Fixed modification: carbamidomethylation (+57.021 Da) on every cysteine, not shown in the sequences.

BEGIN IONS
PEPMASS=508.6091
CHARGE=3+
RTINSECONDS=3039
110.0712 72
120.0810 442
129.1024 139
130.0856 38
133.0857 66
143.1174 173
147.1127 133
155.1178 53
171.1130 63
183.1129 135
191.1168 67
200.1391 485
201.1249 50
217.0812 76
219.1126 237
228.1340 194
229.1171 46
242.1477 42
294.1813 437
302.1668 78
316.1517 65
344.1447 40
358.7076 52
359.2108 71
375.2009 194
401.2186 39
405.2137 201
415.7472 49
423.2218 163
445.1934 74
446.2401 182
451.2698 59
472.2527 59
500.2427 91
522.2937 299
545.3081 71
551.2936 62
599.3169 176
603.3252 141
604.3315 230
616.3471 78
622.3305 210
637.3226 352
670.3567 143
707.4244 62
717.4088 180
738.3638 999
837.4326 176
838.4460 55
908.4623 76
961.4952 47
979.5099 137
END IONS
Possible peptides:
  NLFAVAAVTDVEFK [99%]
Calculated monoisotopic mass: 1522.8031 Da
Error: +1.5 ppm
Share of listed intensity explained: 79%
Backbone bonds with an ion: 12 of 13
Measured neutral mass: 1522.805 Da
Peak annotations: 147.11 y1, 294.18 y2, 423.22 y3, 522.29 y4, 637.32 y5, 738.36 y6, 837.43 y7, 908.46 y8, 979.51 y9, 228.13 b2, 375.20 b3, 446.24 b4, 545.31 b5, 616.35 b6, 129.10 y1-H2O, 130.09 y1-NH3, 405.21 y3-H2O, 961.50 y9-H2O, 599.32 b6-NH3, 670.36 b7-NH3, 200.14 a2, 143.12 int AV-CO, 171.11 int AV, 183.11 int VT-H2O, 191.12 int FA-CO, 201.12 int VT, 217.08 int TD, 219.11 int FA, 229.12 int VE, 242.15 int AVA, 316.15 int VTD, 344.14 int DVE, 445.19 int TDVE, 120.08 Imm-F

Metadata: Salivary glands of four mature females per species dissected, sonicated in extraction buffer, centrifuged; reduced, alkylated, 2D Clean-Up Kit, in-solution trypsin digestion; nanoLC-ESI Q Exactive Plus, positive mode. Recorded for this sample: material: salivary glands (mature females); extract: soluble protein, trypsin digest. The proteins underwent trypsin digestion. The instrument used was Q Exactive Plus.